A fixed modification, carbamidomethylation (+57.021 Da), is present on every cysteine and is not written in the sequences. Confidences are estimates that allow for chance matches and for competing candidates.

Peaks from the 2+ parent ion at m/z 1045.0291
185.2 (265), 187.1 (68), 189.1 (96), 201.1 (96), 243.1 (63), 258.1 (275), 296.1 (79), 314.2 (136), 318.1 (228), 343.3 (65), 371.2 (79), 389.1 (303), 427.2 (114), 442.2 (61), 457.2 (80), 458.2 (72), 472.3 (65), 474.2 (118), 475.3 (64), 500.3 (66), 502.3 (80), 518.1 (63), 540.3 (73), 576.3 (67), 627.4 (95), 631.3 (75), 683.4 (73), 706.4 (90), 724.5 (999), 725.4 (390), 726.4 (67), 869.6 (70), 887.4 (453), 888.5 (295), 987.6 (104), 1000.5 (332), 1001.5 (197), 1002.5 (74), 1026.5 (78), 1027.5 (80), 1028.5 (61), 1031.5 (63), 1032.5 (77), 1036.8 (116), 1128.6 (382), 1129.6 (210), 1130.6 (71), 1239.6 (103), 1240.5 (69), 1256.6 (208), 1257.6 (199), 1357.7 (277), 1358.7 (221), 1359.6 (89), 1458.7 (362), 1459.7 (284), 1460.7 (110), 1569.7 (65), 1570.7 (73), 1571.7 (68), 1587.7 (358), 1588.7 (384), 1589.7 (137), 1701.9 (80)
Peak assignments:
mz,ion
185.2,y1 +R[Label:13C(6)15N(4)]
314.2,y2 +E
427.2,y3 +L
540.3,y4 +L
627.4,y5 +S
724.5,y6 +P
887.4,y7 +Y
1000.5,y8 +L
1128.6,y9 +Q
1256.6,y10 +Q
1357.7,y11 +T
1458.7,y12 +T
1587.7,y13 +E
189.1,b2 +MG
318.1,b3 +E
389.1,b4 +A
502.3,b5 +I
631.3,b6 +E
296.1,y2-H2O
706.4,y6-H2O
869.6,y7-H2O
1239.6,y10-NH3
1569.7,y13-H2O
1570.7,y13-NH3
371.2,b4-H2O
474.2,a5
1036.8,p-NH3++
725.4,y6 iso1
888.5,y7 iso1
1001.5,y8 iso1
1129.6,y9 iso1
1240.5,y10-NH3 iso1
1257.6,y10 iso1
1358.7,y11 iso1
1459.7,y12 iso1
1571.7,y13-NH3 iso1
1588.7,y13 iso1
Plausible peptides:
* MGEAIETTQQLYPSLLER[Label:13C(6)15N(4)] - very high
PTMs: a heavy SILAC label on R18; Molecular formula: C84[13C]6H147N19[15N]4O31S; Calculated monoisotopic mass: 2088.0437 Da; Precursor mass error: -0.0 ppm; Explained intensity: 78%; Bonds covered: 16 of 17; Stretches of unproven order: M1-G2

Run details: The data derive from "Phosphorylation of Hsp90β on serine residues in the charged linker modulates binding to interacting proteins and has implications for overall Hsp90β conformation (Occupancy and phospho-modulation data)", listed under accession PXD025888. Derived from Homo sapiens. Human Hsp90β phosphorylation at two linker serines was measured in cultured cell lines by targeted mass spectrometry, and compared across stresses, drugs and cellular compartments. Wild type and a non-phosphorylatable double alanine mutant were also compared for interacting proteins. Which instrument? Orbitrap Fusion. The fragment scans are low resolution (about ±0.5 m/z).